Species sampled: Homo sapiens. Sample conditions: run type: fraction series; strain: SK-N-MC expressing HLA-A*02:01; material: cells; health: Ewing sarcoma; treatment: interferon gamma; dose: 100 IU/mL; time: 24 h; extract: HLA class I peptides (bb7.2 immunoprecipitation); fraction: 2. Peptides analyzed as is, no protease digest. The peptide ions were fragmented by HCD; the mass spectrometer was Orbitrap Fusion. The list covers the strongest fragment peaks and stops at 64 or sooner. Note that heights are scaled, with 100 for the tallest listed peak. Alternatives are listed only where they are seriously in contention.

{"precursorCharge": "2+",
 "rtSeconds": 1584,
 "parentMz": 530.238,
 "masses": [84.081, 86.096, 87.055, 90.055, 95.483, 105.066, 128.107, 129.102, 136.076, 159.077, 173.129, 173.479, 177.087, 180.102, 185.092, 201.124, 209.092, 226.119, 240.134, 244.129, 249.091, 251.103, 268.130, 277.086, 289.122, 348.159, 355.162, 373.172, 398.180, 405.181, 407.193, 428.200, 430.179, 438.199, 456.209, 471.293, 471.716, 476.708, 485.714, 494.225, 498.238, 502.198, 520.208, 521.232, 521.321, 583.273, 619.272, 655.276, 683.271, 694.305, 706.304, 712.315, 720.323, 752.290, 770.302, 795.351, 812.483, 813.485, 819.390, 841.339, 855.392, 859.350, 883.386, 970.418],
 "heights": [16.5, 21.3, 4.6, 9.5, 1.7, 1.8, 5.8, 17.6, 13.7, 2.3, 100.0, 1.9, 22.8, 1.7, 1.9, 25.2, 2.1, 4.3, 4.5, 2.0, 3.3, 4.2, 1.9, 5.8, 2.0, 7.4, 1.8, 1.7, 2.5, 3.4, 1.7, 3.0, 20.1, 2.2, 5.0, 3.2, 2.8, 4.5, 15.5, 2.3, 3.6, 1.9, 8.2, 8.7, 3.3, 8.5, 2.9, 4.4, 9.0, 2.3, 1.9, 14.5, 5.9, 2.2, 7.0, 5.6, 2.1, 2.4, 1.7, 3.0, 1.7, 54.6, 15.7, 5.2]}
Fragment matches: 173.129 -> a2+, 859.350 -> y7+, 201.124 -> b2+, 177.087 -> y2+, 86.096 -> imm. L/I, 430.179 -> y7++, 84.081 -> imm. K-NH3, 883.386 -> b7+, 485.714 -> b8++, 712.315 -> y6+, 136.076 -> imm. Y, 90.055 -> y1+, 521.232 -> parent-H2O++, 583.273 -> y5+, 520.208 -> int M(+15.99)EKD, 348.159 -> b3+, 720.323 -> b6+, 277.086 -> int M(+15.99)E, 795.351 -> y7-CH4SO+, 970.418 -> b8+, 476.708 -> b8-H2O++, 251.103 -> int YS, 498.238 -> parent-CH4SO++, 405.181 -> int M(+15.99)EK, 249.091 -> int M(+15.99)E-CO, 841.339 -> y7-H2O+, 398.180 -> y7-CH4SO++, 159.077 -> y2-H2O+, 494.225 -> int KDYS, 694.305 -> y6-H2O+, 244.129 -> int KD, 355.162 -> int EKD-H2O, 407.193 -> int KDY, 855.392 -> a7+, 819.390 -> b7-CH4SO+, 373.172 -> int EKD
Best candidate: SIM(+15.99)EKDYSA
Match probability: 99%
Competing matches: -
Modifications: oxidation on M3; Elemental formula: C44H70N10O18S; Share of listed intensity explained: 80%; Cleavages seen: 6 of 8; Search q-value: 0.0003; From protein: Nesprin-2 (SYNE2, Q8WXH0); Location: 1102-1110; Organism: Homo sapiens